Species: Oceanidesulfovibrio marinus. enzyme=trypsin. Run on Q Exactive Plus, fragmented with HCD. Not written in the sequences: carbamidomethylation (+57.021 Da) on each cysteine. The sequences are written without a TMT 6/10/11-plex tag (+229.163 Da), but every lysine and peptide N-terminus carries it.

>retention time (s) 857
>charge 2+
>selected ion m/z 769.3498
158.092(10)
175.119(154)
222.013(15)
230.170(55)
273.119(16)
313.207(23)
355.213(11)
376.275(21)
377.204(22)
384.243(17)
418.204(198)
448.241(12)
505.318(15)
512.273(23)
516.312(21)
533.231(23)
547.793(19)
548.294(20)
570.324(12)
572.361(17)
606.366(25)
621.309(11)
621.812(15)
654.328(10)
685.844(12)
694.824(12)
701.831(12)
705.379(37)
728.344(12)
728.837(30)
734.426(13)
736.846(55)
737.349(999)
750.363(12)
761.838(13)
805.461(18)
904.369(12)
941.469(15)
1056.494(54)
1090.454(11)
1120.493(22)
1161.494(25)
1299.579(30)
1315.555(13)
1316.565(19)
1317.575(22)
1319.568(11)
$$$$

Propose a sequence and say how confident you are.
- M[+15.9949]AWNQEDGADR (confidence 99%)

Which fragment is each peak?
y1-NH3 158.092
y1 175.119
intact tag 230.170
y2-NH3 273.119
b1 377.204
b2-CH4SO 384.243
y4 418.204
b2 448.241
y5 533.231
b3-CH4SO 570.324
precursor-CH4SO(2+) 737.349
y8 904.369
b6-CH4SO 941.469
b7-CH4SO 1056.494
y9 1090.454
b7 1120.493
y10 1161.494
b10-CH4SO 1299.579

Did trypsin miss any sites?
It has none.

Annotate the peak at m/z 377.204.
m/z 377.204 is identified as b1, representing the first residue (M), charge 1+.